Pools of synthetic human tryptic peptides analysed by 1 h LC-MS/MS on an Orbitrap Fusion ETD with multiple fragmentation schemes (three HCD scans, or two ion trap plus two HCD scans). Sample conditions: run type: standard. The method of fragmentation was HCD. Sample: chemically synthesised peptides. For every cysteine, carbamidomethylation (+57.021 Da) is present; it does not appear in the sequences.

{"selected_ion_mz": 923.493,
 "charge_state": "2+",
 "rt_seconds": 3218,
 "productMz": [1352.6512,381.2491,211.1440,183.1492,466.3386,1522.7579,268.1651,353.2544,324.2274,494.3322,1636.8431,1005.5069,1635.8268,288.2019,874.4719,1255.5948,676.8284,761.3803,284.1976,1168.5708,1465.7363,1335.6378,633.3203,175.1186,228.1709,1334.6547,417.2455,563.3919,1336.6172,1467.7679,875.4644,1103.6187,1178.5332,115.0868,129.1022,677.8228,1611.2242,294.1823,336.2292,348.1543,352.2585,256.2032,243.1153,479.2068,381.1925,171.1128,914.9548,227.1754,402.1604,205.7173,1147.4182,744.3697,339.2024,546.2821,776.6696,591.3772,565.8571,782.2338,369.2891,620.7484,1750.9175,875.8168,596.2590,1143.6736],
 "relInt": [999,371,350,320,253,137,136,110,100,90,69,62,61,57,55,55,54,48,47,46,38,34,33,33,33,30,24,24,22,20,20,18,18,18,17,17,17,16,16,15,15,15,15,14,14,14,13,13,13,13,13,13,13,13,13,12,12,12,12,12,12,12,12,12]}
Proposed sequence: PLLGLPSYMLQSEELR
Probability correct: 99%
Share of listed intensity explained: 87% | Neutral mass: 1844.971 Da | Residues the ladder does not order: P1-L2
Assigned peaks: 171.11 = int(LG), 175.12 = y1+, 183.15 = a2+, 211.14 = b2+, 227.18 = int(LL), 268.17 = int(GLP), 284.20 = int(LLG), 288.20 = y2+, 324.23 = b3+, 348.15 = int(PSY), 353.25 = a4+, 381.25 = b4+, 417.25 = y3+, 466.34 = a5+, 494.33 = b5+, 546.28 = y4+, 633.32 = y5+, 676.83 = y11++, 761.38 = y6+, 874.47 = y7+, 1005.51 = y8+, 1168.57 = y9+, 1255.59 = y10+, 1334.65 = y11-H2O+, 1335.64 = y11-NH3+, 1352.65 = y11+, 1465.74 = y12+, 1522.76 = y13+, 1635.83 = y14+, 1636.84 = y14+ isotope